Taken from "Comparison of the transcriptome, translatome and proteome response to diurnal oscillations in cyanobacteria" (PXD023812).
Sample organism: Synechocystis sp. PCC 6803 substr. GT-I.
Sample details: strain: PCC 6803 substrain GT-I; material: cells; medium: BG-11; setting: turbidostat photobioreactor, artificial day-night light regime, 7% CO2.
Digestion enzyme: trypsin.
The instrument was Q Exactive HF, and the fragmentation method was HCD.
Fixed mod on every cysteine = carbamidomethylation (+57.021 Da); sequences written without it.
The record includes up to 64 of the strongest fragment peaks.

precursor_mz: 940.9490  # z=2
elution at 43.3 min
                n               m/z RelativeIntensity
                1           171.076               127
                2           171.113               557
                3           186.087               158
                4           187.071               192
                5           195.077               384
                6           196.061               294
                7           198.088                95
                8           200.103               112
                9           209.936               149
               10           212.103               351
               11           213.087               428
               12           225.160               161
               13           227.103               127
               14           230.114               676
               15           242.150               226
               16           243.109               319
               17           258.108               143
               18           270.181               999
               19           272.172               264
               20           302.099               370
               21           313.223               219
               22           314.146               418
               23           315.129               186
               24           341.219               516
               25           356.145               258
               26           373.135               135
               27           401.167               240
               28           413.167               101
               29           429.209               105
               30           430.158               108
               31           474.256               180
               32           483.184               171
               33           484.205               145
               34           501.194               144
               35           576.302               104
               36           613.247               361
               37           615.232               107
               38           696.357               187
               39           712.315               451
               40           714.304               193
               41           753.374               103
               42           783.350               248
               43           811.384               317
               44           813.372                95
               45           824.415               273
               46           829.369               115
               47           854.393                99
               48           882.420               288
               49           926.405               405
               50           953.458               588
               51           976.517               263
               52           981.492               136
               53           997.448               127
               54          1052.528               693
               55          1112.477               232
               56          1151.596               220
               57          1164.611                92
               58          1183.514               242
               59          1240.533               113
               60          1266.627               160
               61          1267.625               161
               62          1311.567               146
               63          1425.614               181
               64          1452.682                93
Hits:
1. VAVAPEEGAEVVN(deam)GEAGANP	98%
Modifications: deamidation on N13; Molecular formula: C79H125N21O32; Share of listed intensity explained: 61%; Bond coverage: 12 of 19; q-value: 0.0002
Ion assignments: 171.11 b2 | 200.10 internal AGA | 212.10 y2-18 | 213.09 y2-17 | 230.11 y2 | 242.15 internal AVA | 243.11 internal GAN | 258.11 internal EGA | 270.18 b3 | 302.10 internal N(deam)GE | 313.22 a4 | 314.15 internal AGAN | 315.13 internal GEAG | 341.22 b4 | 356.15 internal PEE | 373.14 internal N(deam)GEA | 401.17 internal VN(deam)GE | 413.17 internal PEEG | 429.21 y5 | 484.21 internal PEEGA | 613.25 internal PEEGAE | 696.36 b7 | 753.37 b8 | 824.42 b9 | 829.37 y9 | 953.46 b10 | 1052.53 b11 | 1151.60 b12 | 1266.63 b13 | 1267.63 b13 isotope | 1425.61 y15-18 | 1452.68 b15